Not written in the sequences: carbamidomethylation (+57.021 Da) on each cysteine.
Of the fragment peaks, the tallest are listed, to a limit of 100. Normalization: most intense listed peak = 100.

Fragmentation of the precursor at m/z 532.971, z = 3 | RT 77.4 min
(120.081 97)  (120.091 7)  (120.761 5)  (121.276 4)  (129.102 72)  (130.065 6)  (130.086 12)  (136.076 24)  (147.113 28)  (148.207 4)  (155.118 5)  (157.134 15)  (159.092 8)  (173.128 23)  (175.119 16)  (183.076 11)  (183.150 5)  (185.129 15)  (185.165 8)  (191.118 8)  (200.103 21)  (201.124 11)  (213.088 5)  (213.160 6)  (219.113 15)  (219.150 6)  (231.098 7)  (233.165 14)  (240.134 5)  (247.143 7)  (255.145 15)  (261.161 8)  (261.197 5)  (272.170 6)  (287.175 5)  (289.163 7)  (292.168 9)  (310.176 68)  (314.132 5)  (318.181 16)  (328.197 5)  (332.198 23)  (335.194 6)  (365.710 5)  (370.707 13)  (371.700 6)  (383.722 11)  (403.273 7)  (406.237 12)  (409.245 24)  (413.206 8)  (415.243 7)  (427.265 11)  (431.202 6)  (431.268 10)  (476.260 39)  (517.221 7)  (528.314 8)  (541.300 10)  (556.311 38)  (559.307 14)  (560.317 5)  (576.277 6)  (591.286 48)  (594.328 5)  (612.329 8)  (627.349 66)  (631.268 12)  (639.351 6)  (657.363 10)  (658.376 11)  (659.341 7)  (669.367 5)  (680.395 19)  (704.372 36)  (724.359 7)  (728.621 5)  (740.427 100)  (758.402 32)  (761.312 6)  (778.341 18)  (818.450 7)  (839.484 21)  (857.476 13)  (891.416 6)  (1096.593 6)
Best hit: AQKVTETVLAFVYK
Match confidence: confident
Modifications: none; Calculated mass: 1595.8923 Da; Explained intensity: 61%; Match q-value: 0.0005; Precursor neutral mass: 1595.891 Da; Order not fixed by the main ion series: A1-Q2
What each peak is:
147.113 → y1
310.176 → y2
409.245 → y3
556.311 → y4
627.349 → y5
740.427 → y6
200.103 → b2
328.197 → b3
427.265 → b4
528.314 → b5
657.363 → b6
758.402 → b7
857.476 → b8
129.102 → y1-H2O
130.086 → y1-NH3
183.076 → b2-NH3
639.351 → b6-H2O
157.134 → internal LA-CO
173.128 → internal VT-CO
185.129 → internal LA
185.165 → internal VL-CO
191.118 → internal AF-CO
201.124 → internal VT
213.088 → internal TE-H2O
213.160 → internal VL
219.113 → internal AF
219.150 → internal FV-CO
231.098 → internal TE
247.143 → internal FV
318.181 → internal AFV
332.198 → internal LAF
431.268 → internal VLAF
120.081 → imm. F
136.076 → imm. Y

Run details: Protease: trypsin. Spectrometer: Q Exactive HF.